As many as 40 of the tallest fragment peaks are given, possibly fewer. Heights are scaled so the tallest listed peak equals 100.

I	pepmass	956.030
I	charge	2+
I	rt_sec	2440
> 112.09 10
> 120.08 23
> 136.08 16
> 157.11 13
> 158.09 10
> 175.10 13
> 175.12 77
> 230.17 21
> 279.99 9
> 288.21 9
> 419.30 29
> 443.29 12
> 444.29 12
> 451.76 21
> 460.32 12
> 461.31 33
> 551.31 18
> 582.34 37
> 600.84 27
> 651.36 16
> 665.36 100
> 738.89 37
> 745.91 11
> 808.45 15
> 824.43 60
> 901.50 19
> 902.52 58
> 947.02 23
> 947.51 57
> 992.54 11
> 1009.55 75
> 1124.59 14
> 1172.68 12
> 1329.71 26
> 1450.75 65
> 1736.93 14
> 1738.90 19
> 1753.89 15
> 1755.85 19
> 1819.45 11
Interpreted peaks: 175.12: y1 | 288.21: y2 | 582.34: y4 | 1009.55: y8 | 1124.59: y9 | 1450.75: y12 | 461.31: b1 | 902.52: b5 | 551.31: b7++ | 600.84: b8++ | 1329.71: b9 | 665.36: b9++ | 738.89: b10++ | 1736.93: b12 | 157.11: y1-H2O | 158.09: y1-NH3 | 992.54: y8-NH3 | 947.02: precursor-H2O++ | 947.51: precursor-NH3++ | 112.09: imm R-NH3 | 120.08: imm F
Peptide call: [+304.2071]-RPQTDQAVEFFIR, probability 99%
Modified residues: a TMTpro tag on the N-terminus | Formula: C80[13C]7H136N22[15N]2O24 | Calculated mass: 1910.0335 Da | Explained intensity: 68% | Backbone bonds with an ion: 9 of 12 | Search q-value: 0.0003 | Protein match: Stromal membrane-associated protein 1 (Smap1, Q91VZ6) | Position in protein: 108-120 | Organism: Mus musculus | Measured neutral mass: 1910.045 Da | Order not fixed by the main ion series: P2-T4, Q6-A7

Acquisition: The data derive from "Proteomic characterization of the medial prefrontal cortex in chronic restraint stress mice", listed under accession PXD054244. Taxonomy: Mus musculus. Digest: trypsin. Spectra were acquired on Orbitrap Fusion Lumos.